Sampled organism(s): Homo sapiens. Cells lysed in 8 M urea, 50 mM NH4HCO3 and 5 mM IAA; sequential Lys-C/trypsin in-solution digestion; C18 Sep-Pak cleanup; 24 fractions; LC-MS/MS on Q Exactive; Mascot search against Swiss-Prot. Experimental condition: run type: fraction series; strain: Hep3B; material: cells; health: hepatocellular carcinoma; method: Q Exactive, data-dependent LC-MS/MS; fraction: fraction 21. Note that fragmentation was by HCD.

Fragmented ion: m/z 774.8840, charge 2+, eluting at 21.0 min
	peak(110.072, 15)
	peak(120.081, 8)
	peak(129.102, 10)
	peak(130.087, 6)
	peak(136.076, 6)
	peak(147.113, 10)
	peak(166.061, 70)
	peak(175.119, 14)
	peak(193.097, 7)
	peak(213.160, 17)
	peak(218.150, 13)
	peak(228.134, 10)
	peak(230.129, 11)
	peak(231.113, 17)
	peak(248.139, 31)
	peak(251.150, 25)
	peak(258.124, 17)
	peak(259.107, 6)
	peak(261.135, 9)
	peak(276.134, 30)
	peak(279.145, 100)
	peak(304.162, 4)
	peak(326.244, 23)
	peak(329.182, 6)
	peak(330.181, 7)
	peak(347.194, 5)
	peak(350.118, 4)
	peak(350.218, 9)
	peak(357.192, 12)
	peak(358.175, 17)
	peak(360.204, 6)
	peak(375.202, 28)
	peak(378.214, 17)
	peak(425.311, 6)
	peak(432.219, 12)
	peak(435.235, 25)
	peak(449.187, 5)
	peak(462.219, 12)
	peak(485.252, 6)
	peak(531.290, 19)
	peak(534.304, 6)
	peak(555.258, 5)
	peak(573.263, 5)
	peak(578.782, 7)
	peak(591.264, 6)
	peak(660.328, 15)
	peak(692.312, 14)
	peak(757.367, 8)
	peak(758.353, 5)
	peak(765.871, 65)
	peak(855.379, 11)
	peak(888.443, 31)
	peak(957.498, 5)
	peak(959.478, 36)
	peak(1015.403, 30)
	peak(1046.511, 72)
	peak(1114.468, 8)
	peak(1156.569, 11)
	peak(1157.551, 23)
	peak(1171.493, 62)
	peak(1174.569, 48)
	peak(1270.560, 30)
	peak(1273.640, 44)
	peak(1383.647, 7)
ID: QFVQSADLEVQER (very high)
PTMs: none; Molecular formula: C66H105N19O24; Mass error: -2.9 ppm; Precursor neutral mass: 1547.753 Da; Order not fixed by the main ion series: Q1-F2, D7-L8
Marked peaks:
	peak(110.072, 15) [unknown]
	peak(120.081, 8) [immonium F]
	peak(129.102, 10) [unknown]
	peak(130.087, 6) [unknown]
	peak(136.076, 6) [unknown]
	peak(147.113, 10) [unknown]
	peak(166.061, 70) [unknown]
	peak(175.119, 14) [y1]
	peak(193.097, 7) [unknown]
	peak(213.160, 17) [unknown]
	peak(218.150, 13) [unknown]
	peak(228.134, 10) [int VQ]
	peak(230.129, 11) [unknown]
	peak(231.113, 17) [unknown]
	peak(248.139, 31) [a2]
	peak(251.150, 25) [unknown]
	peak(258.124, 17) [b2-H2O]
	peak(259.107, 6) [b2-NH3]
	peak(261.135, 9) [unknown]
	peak(276.134, 30) [b2]
	peak(279.145, 100) [unknown]
	peak(304.162, 4) [y2]
	peak(326.244, 23) [unknown]
	peak(329.182, 6) [unknown]
	peak(330.181, 7) [unknown]
	peak(347.194, 5) [unknown]
	peak(350.118, 4) [unknown]
	peak(350.218, 9) [unknown]
	peak(357.192, 12) [b3-H2O]
	peak(358.175, 17) [b3-NH3]
	peak(360.204, 6) [unknown]
	peak(375.202, 28) [b3]
	peak(378.214, 17) [unknown]
	peak(425.311, 6) [unknown]
	peak(432.219, 12) [y3]
	peak(435.235, 25) [unknown]
	peak(449.187, 5) [unknown]
	peak(462.219, 12) [unknown]
	peak(485.252, 6) [b4-H2O]
	peak(531.290, 19) [y4]
	peak(534.304, 6) [unknown]
	peak(555.258, 5) [unknown]
	peak(573.263, 5) [b5-NH3]
	peak(578.782, 7) [y10-H2O++]
	peak(591.264, 6) [unknown]
	peak(660.328, 15) [y5]
	peak(692.312, 14) [unknown]
	peak(757.367, 8) [unknown]
	peak(758.353, 5) [b7-H2O]
	peak(765.871, 65) [unknown]
	peak(855.379, 11) [unknown]
	peak(888.443, 31) [y7]
	peak(957.498, 5) [unknown]
	peak(959.478, 36) [y8]
	peak(1015.403, 30) [unknown]
	peak(1046.511, 72) [y9]
	peak(1114.468, 8) [unknown]
	peak(1156.569, 11) [y10-H2O]
	peak(1157.551, 23) [y10-NH3]
	peak(1171.493, 62) [unknown]
	peak(1174.569, 48) [y10]
	peak(1270.560, 30) [unknown]
	peak(1273.640, 44) [y11]
	peak(1383.647, 7) [unknown]